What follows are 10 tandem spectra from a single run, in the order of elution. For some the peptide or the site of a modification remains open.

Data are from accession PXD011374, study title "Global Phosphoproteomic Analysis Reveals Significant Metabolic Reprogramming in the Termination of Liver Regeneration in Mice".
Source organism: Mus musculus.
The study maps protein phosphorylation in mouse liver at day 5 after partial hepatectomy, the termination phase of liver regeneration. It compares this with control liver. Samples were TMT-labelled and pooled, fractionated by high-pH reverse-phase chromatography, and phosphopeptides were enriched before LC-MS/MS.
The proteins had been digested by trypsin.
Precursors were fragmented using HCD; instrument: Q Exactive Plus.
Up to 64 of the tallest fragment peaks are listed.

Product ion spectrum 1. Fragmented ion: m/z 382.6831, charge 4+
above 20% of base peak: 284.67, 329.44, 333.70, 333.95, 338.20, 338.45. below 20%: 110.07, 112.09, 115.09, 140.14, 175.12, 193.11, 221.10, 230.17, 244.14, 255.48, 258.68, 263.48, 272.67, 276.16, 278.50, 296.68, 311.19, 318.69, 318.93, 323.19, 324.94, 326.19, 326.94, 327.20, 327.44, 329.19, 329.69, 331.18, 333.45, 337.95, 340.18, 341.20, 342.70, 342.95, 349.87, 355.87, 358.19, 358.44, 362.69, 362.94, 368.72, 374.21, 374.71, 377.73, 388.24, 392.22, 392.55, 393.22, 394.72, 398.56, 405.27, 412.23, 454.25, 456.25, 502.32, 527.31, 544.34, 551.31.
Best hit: [TMT6plex]-SARHT[Phospho]PARS[Phospho]R
Match probability: 98%
Modified residues: a TMT 6/10/11-plex tag on the N-terminus, phosphorylation on T5 and phosphorylation on S9
Elemental formula: C53[13C]4H101N22[15N]O22P2
Error: -2.5 ppm
Backbone bonds with an ion: 4 of 9
Taxon: Mus musculus
Observed mass: 1526.703 Da
What each peak is: 175.12 y1, 388.24 b2, 544.34 b3, 272.67 b3++, 341.20 b4++, 244.14 y2-H3PO4, 284.67 y5-H3PO4++, 527.31 b3-NH3, 358.19 precursor-H3PO4++++, 110.07 imm(H), 112.09 imm(R-NH3), 230.17 whole tag, 358.44 precursor-H3PO4++++ isotope

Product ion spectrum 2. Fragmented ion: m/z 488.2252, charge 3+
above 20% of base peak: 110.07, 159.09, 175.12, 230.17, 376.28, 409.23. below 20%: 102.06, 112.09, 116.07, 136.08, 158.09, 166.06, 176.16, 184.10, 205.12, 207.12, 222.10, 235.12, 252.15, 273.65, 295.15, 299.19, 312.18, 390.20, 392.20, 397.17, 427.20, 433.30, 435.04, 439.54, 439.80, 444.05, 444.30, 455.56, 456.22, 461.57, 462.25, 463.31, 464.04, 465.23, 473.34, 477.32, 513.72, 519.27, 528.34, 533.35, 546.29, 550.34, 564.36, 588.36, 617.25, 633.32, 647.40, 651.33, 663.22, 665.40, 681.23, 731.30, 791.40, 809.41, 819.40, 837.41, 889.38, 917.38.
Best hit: [TMT6plex]-S[Phospho]YGNWHPHR
Match probability: 99%
Modified residues: a TMT 6/10/11-plex tag on the N-terminus and phosphorylation on S1
Elemental formula: C60[13C]4H89N19[15N]O18P
Error: +2.2 ppm
Backbone bonds with an ion: 7 of 8
Taxon: Mus musculus
Observed mass: 1461.654 Da
What each peak is: 175.12 y1, 312.18 y2, 409.23 y3, 205.12 y3++, 546.29 y4, 273.65 y4++, 397.17 b1, 617.25 b3, 731.30 b4, 917.38 b5, 158.09 y1-NH3, 295.15 y2-NH3, 392.20 y3-NH3, 462.25 b2-H3PO4, 519.27 b3-H3PO4, 633.32 b4-H3PO4, 819.40 b5-H3PO4, 889.38 a5, 455.56 precursor-H3PO4+++, 207.12 internal-HP-CO, 235.12 internal-HP, 110.07 imm(H), 112.09 imm(R-NH3), 136.08 imm(Y), 159.09 imm(W), 230.17 whole tag

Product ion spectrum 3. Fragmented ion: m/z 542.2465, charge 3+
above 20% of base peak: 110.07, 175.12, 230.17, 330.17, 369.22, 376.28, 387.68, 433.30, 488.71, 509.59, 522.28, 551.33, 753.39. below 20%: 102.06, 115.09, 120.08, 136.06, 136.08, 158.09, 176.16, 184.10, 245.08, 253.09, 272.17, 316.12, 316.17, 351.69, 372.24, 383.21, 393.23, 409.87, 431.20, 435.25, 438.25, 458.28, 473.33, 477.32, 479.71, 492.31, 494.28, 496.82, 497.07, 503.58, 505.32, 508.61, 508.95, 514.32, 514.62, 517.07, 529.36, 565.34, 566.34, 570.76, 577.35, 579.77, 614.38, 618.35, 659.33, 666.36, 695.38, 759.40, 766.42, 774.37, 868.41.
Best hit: [TMT6plex]-YEHDSDLS[Phospho]PPR
Match probability: 99%
Modified residues: a TMT 6/10/11-plex tag on the N-terminus and phosphorylation on S8
Elemental formula: C64[13C]4H103N17[15N]O26P
Error: +2.7 ppm
Backbone bonds with an ion: 9 of 10
Taxon: Mus musculus
Observed mass: 1623.718 Da
What each peak is: 175.12 y1, 272.17 y2, 369.22 y3, 393.23 b1, 522.28 b2, 659.33 b3, 330.17 b3++, 774.37 b4, 387.68 b4++, 431.20 b5++, 488.71 b6++, 158.09 y1-NH3, 438.25 y4-H3PO4, 551.33 y5-H3PO4, 666.36 y6-H3PO4, 753.39 y7-H3PO4, 868.41 y8-H3PO4, 479.71 b6-H2O++, 579.77 b8-H3PO4++, 494.28 a2, 509.59 precursor-H3PO4+++, 253.09 internal-HD, 102.06 imm(E), 110.07 imm(H), 136.08 imm(Y), 230.17 whole tag

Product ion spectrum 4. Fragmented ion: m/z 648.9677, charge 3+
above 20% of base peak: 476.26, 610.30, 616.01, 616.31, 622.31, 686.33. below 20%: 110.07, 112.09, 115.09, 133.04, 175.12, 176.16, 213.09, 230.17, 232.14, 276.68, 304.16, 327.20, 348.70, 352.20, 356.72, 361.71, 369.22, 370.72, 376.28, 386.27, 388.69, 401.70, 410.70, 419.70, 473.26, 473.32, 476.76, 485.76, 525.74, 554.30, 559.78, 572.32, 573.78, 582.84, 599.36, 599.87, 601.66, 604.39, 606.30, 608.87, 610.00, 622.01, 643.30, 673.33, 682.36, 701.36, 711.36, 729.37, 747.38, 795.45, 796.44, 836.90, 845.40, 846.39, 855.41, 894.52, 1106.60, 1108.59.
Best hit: [TMT6plex]-QDVETC[Carbamidomethyl]RPSS[Phospho]PFGR
Match probability: 80%
Runners-up: [TMT6plex]-QDVETC[Carbamidomethyl]RPS[Phospho]SPFGR (10%); [TMT6plex]-QDVET[Phospho]C[Carbamidomethyl]RPSSPFGR (10%)
Same sequence; the site is what is uncertain.
Taxon: Mus musculus
Observed mass: 1943.881 Da
What each peak is (first sequence): 175.12 y1, 232.14 y2, 476.26 y4, 473.26 b2, 572.32 b3, 701.36 b4, 559.78 b7++, 729.37 y7-H3PO4, 573.78 y10-H3PO4++, 686.33 b10-H3PO4++, 836.90 b13-H3PO4++, 616.31 precursor-H3PO4+++, 643.30 precursor-NH3+++, 112.09 imm(R-NH3), 133.04 imm(C(cam)), 230.17 whole tag

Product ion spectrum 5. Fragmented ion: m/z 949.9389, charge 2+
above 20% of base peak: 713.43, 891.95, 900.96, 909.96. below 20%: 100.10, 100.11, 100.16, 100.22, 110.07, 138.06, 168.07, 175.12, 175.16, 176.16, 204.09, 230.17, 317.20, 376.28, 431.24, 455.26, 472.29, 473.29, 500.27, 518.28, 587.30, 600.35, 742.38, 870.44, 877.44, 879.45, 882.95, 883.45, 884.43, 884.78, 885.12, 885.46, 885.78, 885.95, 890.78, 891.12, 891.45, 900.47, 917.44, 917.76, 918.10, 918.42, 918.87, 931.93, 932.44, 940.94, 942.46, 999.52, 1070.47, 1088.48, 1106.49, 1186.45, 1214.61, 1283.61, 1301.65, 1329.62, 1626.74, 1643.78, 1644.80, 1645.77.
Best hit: [TMT6plex]-SNSS[Phospho]GGTGGGDLQPSLR
Match probability: 75%
Runners-up: [TMT6plex]-SNS[Phospho]SGGTGGGDLQPSLR (15%)
Same sequence; the site is what is uncertain.
Taxon: Mus musculus
Observed mass: 1897.863 Da
What each peak is (first sequence): 175.12 y1, 472.29 y4, 600.35 y5, 713.43 y6, 999.52 y10, 500.27 y10++, 1214.61 y13, 317.20 b1, 431.24 b2, 518.28 b3, 1186.45 b11, 455.26 y4-NH3, 587.30 b4-H3PO4, 1088.48 b11-H3PO4, 1329.62 b13-H3PO4, 900.96 precursor-H3PO4++, 940.94 precursor-H2O++, 230.17 whole tag

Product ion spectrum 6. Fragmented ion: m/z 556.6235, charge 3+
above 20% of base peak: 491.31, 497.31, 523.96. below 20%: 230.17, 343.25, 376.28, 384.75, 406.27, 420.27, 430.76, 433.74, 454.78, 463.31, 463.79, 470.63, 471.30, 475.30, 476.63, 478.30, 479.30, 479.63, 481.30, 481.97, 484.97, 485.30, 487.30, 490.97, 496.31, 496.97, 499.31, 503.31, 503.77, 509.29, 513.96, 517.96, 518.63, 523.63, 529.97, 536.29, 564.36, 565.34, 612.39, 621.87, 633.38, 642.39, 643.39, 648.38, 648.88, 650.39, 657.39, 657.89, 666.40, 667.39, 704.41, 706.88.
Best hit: [TMT6plex]-LSS[Phospho]LRAS[Phospho]TSK[TMT6plex]
Match probability: 70%
Runners-up: [TMT6plex]-LS[Phospho]SLRAS[Phospho]TSK[TMT6plex] (25%)
Same sequence; the site is what is uncertain.
Taxon: Mus musculus
Observed mass: 1666.849 Da
What each peak is (first sequence): 376.28 y1, 463.31 y2, 564.36 y3, 536.29 y7++, 343.25 b1, 433.74 b5++, 633.38 y4-H3PO4, 704.41 y5-H3PO4, 430.76 y6-H3PO4++, 487.30 y7-H3PO4++, 499.31 b3-H3PO4, 612.39 b4-H3PO4, 384.75 b5-H3PO4++, 420.27 b6-H3PO4++, 503.77 b7-H3PO4++, 523.96 precursor-H3PO4+++, 230.17 whole tag

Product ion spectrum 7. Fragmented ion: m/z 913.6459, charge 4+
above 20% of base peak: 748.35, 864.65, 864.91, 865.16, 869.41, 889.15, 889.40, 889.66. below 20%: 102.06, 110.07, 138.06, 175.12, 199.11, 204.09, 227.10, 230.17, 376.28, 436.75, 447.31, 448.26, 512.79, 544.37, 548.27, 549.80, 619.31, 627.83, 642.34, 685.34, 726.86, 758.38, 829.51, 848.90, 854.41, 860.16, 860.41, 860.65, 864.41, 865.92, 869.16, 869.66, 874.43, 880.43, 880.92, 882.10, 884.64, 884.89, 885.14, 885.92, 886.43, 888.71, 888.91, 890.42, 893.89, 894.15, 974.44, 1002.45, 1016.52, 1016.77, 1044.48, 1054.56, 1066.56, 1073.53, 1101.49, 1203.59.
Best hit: [TMT6plex]-GLMAGGRPEGQYS[Phospho]EDEDT[Phospho]DTEEYREAK[TMT6plex]
Match probability: 90%
Modified residues: a TMT 6/10/11-plex tag on the N-terminus, phosphorylation on S13, phosphorylation on T18 and a TMT 6/10/11-plex tag on K27
Elemental formula: C140[13C]8H231N37[15N]2O62P2S
Error: +0.5 ppm
Backbone bonds with an ion: 9 of 26
Taxon: Mus musculus
Observed mass: 3650.554 Da
What each peak is: 376.28 y1, 447.31 y2, 448.26 y5++, 512.79 y6++, 627.83 y8++, 685.34 y9++, 436.75 b7++, 549.80 b9++, 642.34 b11++, 726.86 y10-H3PO4++, 848.90 y12-H3PO4++, 758.38 b13-H3PO4++, 880.43 b15-H3PO4++, 1002.45 b17-H3PO4++, 889.15 precursor-H3PO4++++, 102.06 imm(E), 230.17 whole tag, 889.40 precursor-H3PO4++++ isotope, 889.66 precursor-H3PO4++++ 2nd isotope

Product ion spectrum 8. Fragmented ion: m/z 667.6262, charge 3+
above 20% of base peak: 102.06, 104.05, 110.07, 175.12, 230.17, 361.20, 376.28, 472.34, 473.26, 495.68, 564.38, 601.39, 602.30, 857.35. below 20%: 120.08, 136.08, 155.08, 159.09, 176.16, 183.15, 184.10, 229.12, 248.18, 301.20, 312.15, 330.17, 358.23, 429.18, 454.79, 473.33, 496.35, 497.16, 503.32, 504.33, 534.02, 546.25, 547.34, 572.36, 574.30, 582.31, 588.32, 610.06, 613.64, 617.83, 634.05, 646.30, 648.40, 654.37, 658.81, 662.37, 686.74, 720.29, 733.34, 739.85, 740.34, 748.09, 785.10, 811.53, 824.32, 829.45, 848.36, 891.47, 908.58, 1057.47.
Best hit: [TMT6plex]-AM[Oxidation]S[Phospho]EVTSLHEDDWR
Match probability: 75%
Runners-up: [TMT6plex]-AM[Oxidation]SEVT[Phospho]SLHEDDWR (15%)
Same sequence; the site is what is uncertain.
Taxon: Mus musculus
Observed mass: 1999.857 Da
What each peak is (first sequence): 175.12 y1, 361.20 y2, 720.29 y5, 857.35 y6, 429.18 y6++, 1057.47 y8, 646.30 b4-H3PO4, 312.15 internal-EVT-H2O, 330.17 internal-EVT, 497.16 internal-S[Phospho]EVT, 102.06 imm(E), 104.05 imm(M), 110.07 imm(H), 159.09 imm(W), 230.17 whole tag

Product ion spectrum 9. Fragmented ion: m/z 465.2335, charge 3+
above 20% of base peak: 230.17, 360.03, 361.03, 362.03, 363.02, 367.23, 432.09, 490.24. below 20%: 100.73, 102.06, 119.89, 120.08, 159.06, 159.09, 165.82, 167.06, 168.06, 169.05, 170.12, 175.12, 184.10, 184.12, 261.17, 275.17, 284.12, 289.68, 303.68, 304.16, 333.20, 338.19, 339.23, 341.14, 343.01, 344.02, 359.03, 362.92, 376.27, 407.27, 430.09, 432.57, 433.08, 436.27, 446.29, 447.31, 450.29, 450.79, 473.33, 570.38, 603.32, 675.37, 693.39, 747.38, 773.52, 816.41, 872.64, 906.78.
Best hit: [TMT6plex]-HLS[Phospho]GSLWER
Match probability: 99%
Modified residues: a TMT 6/10/11-plex tag on the N-terminus and phosphorylation on S3
Elemental formula: C56[13C]4H94N16[15N]O19P
Error: +2.3 ppm
Backbone bonds with an ion: 6 of 8
Taxon: Mus musculus
Observed mass: 1392.679 Da
What each peak is: 175.12 y1, 304.16 y2, 490.24 y3, 603.32 y4, 747.38 y6, 367.23 b1, 184.12 b1++, 275.17 b3-H3PO4++, 303.68 b4-H3PO4++, 693.39 b5-H3PO4, 339.23 a1, 432.57 precursor-H3PO4+++, 102.06 imm(E), 159.09 imm(W), 230.17 whole tag

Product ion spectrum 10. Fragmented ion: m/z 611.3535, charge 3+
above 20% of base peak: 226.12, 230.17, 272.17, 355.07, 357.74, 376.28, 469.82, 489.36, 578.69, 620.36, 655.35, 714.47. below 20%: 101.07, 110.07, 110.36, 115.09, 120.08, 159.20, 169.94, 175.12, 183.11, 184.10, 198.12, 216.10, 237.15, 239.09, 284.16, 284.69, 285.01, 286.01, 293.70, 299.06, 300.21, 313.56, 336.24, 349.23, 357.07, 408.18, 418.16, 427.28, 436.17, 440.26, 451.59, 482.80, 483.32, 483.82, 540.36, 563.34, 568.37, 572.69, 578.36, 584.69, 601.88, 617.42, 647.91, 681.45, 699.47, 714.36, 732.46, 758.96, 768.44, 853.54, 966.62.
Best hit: [TMT6plex]-RLSLPGLLSQVS[Phospho]PR
Match probability: 98%
Modified residues: a TMT 6/10/11-plex tag on the N-terminus and phosphorylation on S12
Elemental formula: C75[13C]4H140N22[15N]O24P
Error: +5.6 ppm
Backbone bonds with an ion: 8 of 13
Taxon: Mus musculus
Observed mass: 1831.039 Da
What each peak is: 175.12 y1, 272.17 y2, 293.70 b3++, 699.47 b4, 853.54 b6, 427.28 b6++, 966.62 b7, 483.82 b7++, 540.36 b8++, 647.91 b10++, 440.26 y4-H3PO4, 655.35 y6-H3PO4, 768.44 y7-H3PO4, 568.37 b3-H2O, 284.69 b3-H2O++, 681.45 b4-H2O, 578.69 precursor-H3PO4+++, 101.07 imm(Q), 230.17 whole tag